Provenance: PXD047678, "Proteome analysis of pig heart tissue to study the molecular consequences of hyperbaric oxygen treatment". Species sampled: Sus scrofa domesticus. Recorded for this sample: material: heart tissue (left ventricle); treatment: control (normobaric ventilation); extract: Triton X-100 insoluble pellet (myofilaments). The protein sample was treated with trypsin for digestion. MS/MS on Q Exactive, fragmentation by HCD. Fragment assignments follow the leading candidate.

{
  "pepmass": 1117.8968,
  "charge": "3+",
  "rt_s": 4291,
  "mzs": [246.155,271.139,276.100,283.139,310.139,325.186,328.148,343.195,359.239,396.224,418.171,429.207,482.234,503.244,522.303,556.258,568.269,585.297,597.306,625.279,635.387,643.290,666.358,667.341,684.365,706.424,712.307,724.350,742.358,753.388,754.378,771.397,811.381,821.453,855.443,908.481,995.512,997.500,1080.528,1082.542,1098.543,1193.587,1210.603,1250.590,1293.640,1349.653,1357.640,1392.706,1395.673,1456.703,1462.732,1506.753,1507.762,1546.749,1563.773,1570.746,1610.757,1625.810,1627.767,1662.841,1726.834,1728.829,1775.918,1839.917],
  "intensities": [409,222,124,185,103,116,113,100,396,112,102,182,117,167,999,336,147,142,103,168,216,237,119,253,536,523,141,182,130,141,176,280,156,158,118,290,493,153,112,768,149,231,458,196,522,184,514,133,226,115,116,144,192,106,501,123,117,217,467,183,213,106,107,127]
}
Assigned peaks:
  246.155 y2
  359.239 y3
  522.303 y4
  635.387 y5
  706.424 y6
  821.453 y7
  908.481 y8
  995.512 y9
  1082.542 y10
  1210.603 y11
  1357.640 y12
  1456.703 y13
  1570.746 y14
  1627.767 y15
  1726.834 y16
  1839.917 y17
  343.195 b4
  585.297 b7
  684.365 b8
  771.397 b9
  997.500 b11
  1098.543 b12
  1193.587 y11-NH3
  1293.640 y12-CH4SO
  1392.706 y13-CH4SO
  1506.753 y14-CH4SO
  1563.773 y15-CH4SO
  1610.757 y15-NH3
  1662.841 y16-CH4SO
  1775.918 y17-CH4SO
  325.186 b4-H2O
  396.224 b5-H2O
  568.269 b7-NH3
  666.358 b8-H2O
  667.341 b8-NH3
  753.388 b9-H2O
  754.378 b9-NH3
  1080.528 b12-H2O
  1395.673 b15-H2O
  271.139 int GNV
  276.100 int M[Oxidation]Q
  310.139 int PET-H2O
  328.148 int PET
  418.171 int GNVM[Oxidation]
  556.258 int PETID
  643.290 int PETIDS
  1507.762 y14-CH4SO iso1
Proposed peptides: {"AALSAGNVSPETIDSVIVGNVM[Oxidation]QSSSDAIYLAR": "very high, 99%"}
Modified residues: oxidation on M22
Molecular formula: C142H235N39O52S
Explained intensity: 83%
Protein: Acetyl-CoA acyltransferase 2 (ACAA2, A0A8D0NUH5)
Organism: Sus scrofa
Measured neutral mass: 3350.669 Da